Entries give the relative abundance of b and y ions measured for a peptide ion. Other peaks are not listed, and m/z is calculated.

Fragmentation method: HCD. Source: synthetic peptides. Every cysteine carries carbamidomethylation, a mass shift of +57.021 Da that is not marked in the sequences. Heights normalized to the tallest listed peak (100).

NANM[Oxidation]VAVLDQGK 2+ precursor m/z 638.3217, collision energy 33
* 147.113=48 "y1"
* 186.087=39 "b2"
* 204.134=90 "y2"
* 300.130=13 "b3"
* 332.193=40 "y3"
* 447.166=21 "b4"
* 447.220=39 "y4"
* 560.304=48 "y5"
* 617.271=6 "b6"
* 659.372=43 "y6"
* 730.409=100 "y7"
* 829.478=51 "y8"
* 976.513=13 "y9"
* 1090.556=13 "y10"
* 1161.593=6 "y11"

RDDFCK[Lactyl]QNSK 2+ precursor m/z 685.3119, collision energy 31
* 147.113=63 "y1"
* 234.145=98 "y2"
* 272.135=24 "b2"
* 348.188=59 "y3"
* 387.162=100 "b3"
* 476.246=19 "y4"
* 534.231=39 "b4"
* 549.748=3 "y8 2+"
* 836.393=1 "y6"
* 1098.488=1 "y8"

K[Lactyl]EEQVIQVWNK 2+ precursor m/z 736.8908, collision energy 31
* 147.113=62 "y1"
* 261.156=100 "y2"
* 330.166=64 "b2"
* 394.227=1 "y6 2+"
* 447.235=66 "y3"
* 459.209=25 "b3"
* 546.303=37 "y4"
* 572.311=5 "y9 2+"
* 587.267=22 "b4"
* 674.362=29 "y5"
* 686.336=26 "b5"
* 787.446=37 "y6"
* 799.420=16 "b6"
* 886.515=9 "y7"
* 1014.573=25 "y8"
* 1026.547=1 "b8"
* 1143.616=21 "y9"
* 1212.626=2 "b9"
* 1272.658=22 "y10"

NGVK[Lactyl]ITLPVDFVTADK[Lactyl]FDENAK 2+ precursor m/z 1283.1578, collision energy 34
* 147.113=4 "y1"
* 172.072=33 "b2"
* 218.150=7 "y2"
* 271.140=80 "b3"
* 332.193=15 "y3"
* 461.235=20 "y4"
* 471.256=100 "b4"
* 576.262=22 "y5"
* 584.340=18 "b5"
* 685.388=13 "b6"
* 723.331=28 "y6"
* 764.424=2 "b14 2+"
* 798.472=4 "b7"
* 884.425=1 "y15 2+"
* 923.447=51 "y7"
* 1038.474=32 "y8"
* 1109.511=27 "y9"
* 1174.586=2 "b20 2+"
* 1210.559=42 "y10"
* 1309.627=15 "y11"
* 1456.695=17 "y12"
* 1571.722=12 "y13"
* 1670.791=3 "y14"
* 1767.844=68 "y15"
* 1880.928=7 "y16"
* 1981.975=11 "y17"

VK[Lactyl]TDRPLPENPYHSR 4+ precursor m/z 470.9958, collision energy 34
* 175.119=31 "y1"
* 200.109=11 "y3 2+"
* 201.123=6 "b3 2+"
* 262.151=25 "y2"
* 281.640=4 "y4 2+"
* 300.192=18 "b2"
* 330.167=47 "y5 2+"
* 336.687=7 "b5 2+"
* 385.214=7 "b6 2+"
* 387.188=7 "y6 2+"
* 399.210=100 "y3"
* 401.239=2 "b3"
* 441.756=16 "b7 2+"
* 490.282=3 "b8 2+"
* 500.236=9 "y8 2+"
* 527.930=3 "y13 3+"
* 554.803=11 "b9 2+"
* 562.273=48 "y4"
* 594.636=1 "y14 3+"
* 605.304=1 "y10 2+"
* 611.825=3 "b10 2+"
* 659.326=94 "y5"
* 672.367=7 "b5"
* 683.355=3 "y11 2+"
* 740.868=4 "y12 2+"
* 769.420=1 "b6"
* 773.369=24 "y6"
* 791.392=7 "y13 2+"
* 810.412=13 "b13 2+"
* 882.504=27 "b7"
* 902.411=11 "y7"
* 999.464=12 "y8"
* 1108.600=9 "b9"
* 1209.601=1 "y10"
* 1222.643=4 "b10"

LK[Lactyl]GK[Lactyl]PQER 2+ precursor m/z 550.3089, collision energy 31
* 175.119=10 "y1"
* 265.140=1 "y4 2+"
* 304.162=4 "y2"
* 314.207=25 "b2"
* 365.198=1 "y5 2+"
* 371.229=8 "b3"
* 398.732=1 "b6 2+"
* 432.220=2 "y3"
* 493.767=17 "y7 2+"
* 529.273=46 "y4"
* 571.345=6 "b4"
* 729.389=6 "y5"
* 786.410=100 "y6"
* 986.527=8 "y7"

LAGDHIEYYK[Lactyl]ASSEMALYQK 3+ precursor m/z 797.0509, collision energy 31
* 147.113=96 "y1"
* 185.128=10 "b2"
* 242.150=5 "b3"
* 275.171=45 "y2"
* 357.177=16 "b4"
* 438.235=82 "y3"
* 450.217=21 "b8 2+"
* 485.239=26 "y8 2+"
* 531.748=18 "b9 2+"
* 551.319=7 "y4"
* 622.356=29 "y5"
* 631.806=30 "b10 2+"
* 664.332=37 "y11 2+"
* 667.325=11 "b11 2+"
* 736.362=67 "b7"
* 753.396=29 "y6"
* 754.357=52 "b13 2+"
* 882.439=42 "y7"
* 899.426=82 "b8"
* 969.471=76 "y8"
* 1056.503=100 "y9"
* 1062.489=44 "b9"
* 1074.501=11 "y17 2+"
* 1127.540=68 "y10"
* 1262.605=84 "b10"
* 1327.656=19 "y11"
* 1333.642=21 "b11"
* 1490.720=9 "y12"

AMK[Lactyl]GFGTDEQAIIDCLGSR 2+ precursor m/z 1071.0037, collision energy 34
* 175.119=100 "y1"
* 203.085=11 "b2"
* 262.151=15 "y2"
* 319.172=39 "y3"
* 403.201=43 "b3"
* 432.257=13 "y4"
* 460.222=18 "b4"
* 1534.717=30 "y14"
* 1738.807=29 "y16"

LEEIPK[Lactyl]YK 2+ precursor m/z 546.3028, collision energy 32
* 147.113=13 "y1"
* 243.134=61 "b2"
* 304.176=5 "y4 2+"
* 310.176=8 "y2"
* 360.718=1 "y5 2+"
* 372.177=34 "b3"
* 473.250=1 "b7 2+"
* 485.261=3 "b4"
* 510.292=3 "y3"
* 607.345=100 "y4"
* 720.429=12 "y5"
* 782.429=1 "b6"
* 849.472=24 "y6"
* 978.514=13 "y7"

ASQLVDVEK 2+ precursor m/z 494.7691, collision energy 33
* 147.113=39 "y1"
* 159.076=22 "b2"
* 276.155=31 "y2"
* 287.135=23 "b3"
* 375.224=31 "y3"
* 400.219=13 "b4"
* 490.251=56 "y4"
* 589.319=93 "y5"
* 702.403=100 "y6"
* 713.383=2 "b7"
* 830.462=14 "y7"
* 917.494=7 "y8"

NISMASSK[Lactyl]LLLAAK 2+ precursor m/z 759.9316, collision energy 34
* 147.113=69 "y1"
* 218.150=76 "y2"
* 228.134=6 "b2"
* 289.187=100 "y3"
* 402.271=80 "y4"
* 515.355=58 "y5"
* 628.439=30 "y6"
* 828.555=22 "y7"
* 915.587=49 "y8"
* 1002.619=92 "y9"

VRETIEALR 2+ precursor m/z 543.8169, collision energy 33
* 175.119=100 "y1"
* 256.177=11 "b2"
* 288.203=12 "y2"
* 301.187=8 "y5 2+"
* 359.240=30 "y3"
* 488.283=12 "y4"
* 494.283=6 "y8 2+"
* 599.351=7 "b5"
* 601.367=12 "y5"
* 702.414=22 "y6"
* 728.394=46 "b6"
* 799.431=34 "b7"
* 831.457=50 "y7"
* 912.515=23 "b8"

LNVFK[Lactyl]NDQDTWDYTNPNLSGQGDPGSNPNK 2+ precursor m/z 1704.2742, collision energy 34
* 228.134=22 "b2"
* 261.156=5 "y2"
* 327.203=11 "b3"
* 358.208=29 "y3"
* 472.251=8 "y4"
* 559.283=5 "y5"
* 616.305=3 "y6"
* 674.387=7 "b5"
* 713.358=100 "y7"
* 828.385=4 "y8"
* 885.406=9 "y9"
* 1070.486=9 "y11"
* 1157.518=9 "y12"
* 1270.602=4 "y13"
* 1481.698=11 "y15"
* 1595.741=3 "y16"

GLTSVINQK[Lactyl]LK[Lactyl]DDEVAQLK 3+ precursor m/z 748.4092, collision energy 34
* 147.113=21 "y1"
* 171.113=40 "b2"
* 260.197=31 "y2"
* 272.160=24 "b3"
* 359.193=7 "b4"
* 388.255=21 "y3"
* 458.261=14 "b5"
* 459.293=61 "y4"
* 558.361=32 "y5"
* 559.290=9 "y9 2+"
* 571.345=8 "b6"
* 615.832=2 "y10 2+"
* 687.404=23 "y6"
* 715.891=5 "y11 2+"
* 779.920=3 "y12 2+"
* 802.430=39 "y7"
* 813.446=9 "b8"
* 836.941=2 "y13 2+"
* 917.457=100 "y8"
* 1013.563=6 "b9"
* 1117.573=95 "y9"
* 1126.647=4 "b10"
* 1230.658=67 "y10"
* 1430.774=25 "y11"
* 1558.832=3 "y12"
* 1672.875=4 "y13"